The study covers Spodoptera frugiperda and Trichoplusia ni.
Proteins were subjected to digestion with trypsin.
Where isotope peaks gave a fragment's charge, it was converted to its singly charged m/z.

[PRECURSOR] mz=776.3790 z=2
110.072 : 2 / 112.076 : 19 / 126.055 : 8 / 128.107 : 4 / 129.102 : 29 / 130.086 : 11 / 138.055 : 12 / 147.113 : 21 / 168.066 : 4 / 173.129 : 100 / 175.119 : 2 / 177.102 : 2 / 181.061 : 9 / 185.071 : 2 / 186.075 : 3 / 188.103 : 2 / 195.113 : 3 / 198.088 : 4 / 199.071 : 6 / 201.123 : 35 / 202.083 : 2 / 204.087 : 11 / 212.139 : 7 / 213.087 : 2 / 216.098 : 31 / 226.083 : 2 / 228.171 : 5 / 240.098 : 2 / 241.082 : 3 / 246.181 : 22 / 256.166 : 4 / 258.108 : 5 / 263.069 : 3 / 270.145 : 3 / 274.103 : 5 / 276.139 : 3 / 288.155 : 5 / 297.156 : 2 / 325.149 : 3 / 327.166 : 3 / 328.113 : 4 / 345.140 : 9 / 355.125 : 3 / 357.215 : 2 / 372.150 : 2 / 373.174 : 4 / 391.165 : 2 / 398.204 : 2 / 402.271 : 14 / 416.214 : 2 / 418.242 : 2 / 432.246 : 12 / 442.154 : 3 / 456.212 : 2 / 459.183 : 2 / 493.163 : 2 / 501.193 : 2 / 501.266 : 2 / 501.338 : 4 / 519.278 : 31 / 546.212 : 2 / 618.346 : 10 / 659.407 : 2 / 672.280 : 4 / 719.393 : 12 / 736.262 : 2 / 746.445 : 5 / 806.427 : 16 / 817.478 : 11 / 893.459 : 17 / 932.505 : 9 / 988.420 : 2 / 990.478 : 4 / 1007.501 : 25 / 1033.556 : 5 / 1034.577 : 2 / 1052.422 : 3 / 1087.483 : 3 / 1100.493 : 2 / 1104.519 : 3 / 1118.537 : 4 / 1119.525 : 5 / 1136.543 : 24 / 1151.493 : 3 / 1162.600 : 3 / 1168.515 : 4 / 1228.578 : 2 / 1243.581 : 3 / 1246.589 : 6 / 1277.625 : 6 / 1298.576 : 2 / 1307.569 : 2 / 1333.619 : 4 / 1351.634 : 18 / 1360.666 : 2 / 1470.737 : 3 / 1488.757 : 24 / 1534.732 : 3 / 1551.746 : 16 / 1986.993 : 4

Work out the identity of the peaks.
y1 147.113 | y2 246.181 | y4 432.246 | y5 519.278 | y6 618.346 | y7 719.393 | y8 806.427 | y9 893.459 | y10 1007.501 | y11 1136.543 | y13 1351.634 | b2 201.123 | b3 288.155 | b4 416.214 | y1-H2O 129.102 | y1-NH3 130.086 | y2-H2O 228.171 | y3-H2O 357.215 | y5-H2O 501.266 | y10-NH3 990.478 | y11-H2O 1118.537 | y11-NH3 1119.525 | y12-H2O 1246.589 | y13-H2O 1333.619 | b3-H2O 270.145 | b4-H2O 398.204 | a2 173.129 | precursor 1551.746 | internal SQ-CO 188.103 | internal SQ-H2O 198.088 | internal NS 202.083 | internal SQ 216.098 | internal QE-H2O 240.098 | internal QE 258.108 | internal SGE 274.103 | internal SQE 345.140 | internal QEN 372.150 | internal VSGE 373.174 | internal SQEN 459.183

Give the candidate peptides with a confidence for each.
TVSQENSSTVSGEVK, probability 99%

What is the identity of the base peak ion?
m/z 173.129 is labelled a2, which refers to the first 2 residues (TV), charge 1+, minus CO.